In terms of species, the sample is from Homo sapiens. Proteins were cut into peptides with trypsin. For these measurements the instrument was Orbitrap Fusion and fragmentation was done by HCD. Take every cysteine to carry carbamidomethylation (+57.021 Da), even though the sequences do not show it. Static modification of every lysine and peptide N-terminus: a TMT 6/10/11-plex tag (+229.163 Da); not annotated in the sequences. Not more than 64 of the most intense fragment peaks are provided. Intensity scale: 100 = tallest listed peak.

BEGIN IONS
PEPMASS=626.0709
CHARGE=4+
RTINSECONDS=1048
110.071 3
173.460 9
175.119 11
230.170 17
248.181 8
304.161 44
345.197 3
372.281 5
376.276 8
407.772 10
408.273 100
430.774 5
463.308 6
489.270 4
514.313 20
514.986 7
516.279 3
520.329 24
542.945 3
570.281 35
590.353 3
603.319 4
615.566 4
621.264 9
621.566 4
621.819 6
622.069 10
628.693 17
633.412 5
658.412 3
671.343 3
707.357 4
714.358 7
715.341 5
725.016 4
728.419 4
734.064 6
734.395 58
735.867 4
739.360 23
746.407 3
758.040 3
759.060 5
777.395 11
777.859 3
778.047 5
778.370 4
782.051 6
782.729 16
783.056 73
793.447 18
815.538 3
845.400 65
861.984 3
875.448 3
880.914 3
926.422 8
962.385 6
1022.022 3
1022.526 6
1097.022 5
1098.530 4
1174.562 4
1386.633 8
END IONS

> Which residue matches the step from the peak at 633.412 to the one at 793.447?
Observed 160.035, residue mass 160.031, matched to cysteine (C) with carbamidomethylation.

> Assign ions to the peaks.
intact tag (230.170) | y1 (376.276) | y2 (463.308) | b2 (489.270) | b7(2+) (516.279) | y3 (520.329) | y11(3+) (542.945) | b12(3+) (570.281) | p-18(4+) (621.566) | p-17(4+) (621.819) | p-17(4+)+i (622.069) | y4 (633.412) | y9(2+) (671.343) | b10-17(2+) (707.357) | y16(3+) (725.016) | y10(2+) (735.867) | b5 (746.407) | y5 (793.447) | b6 (875.448) | b13-17(2+) (926.422)

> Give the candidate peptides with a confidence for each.
VCVSAERENRYDCLGSK
Assignment confidence: firm, 99%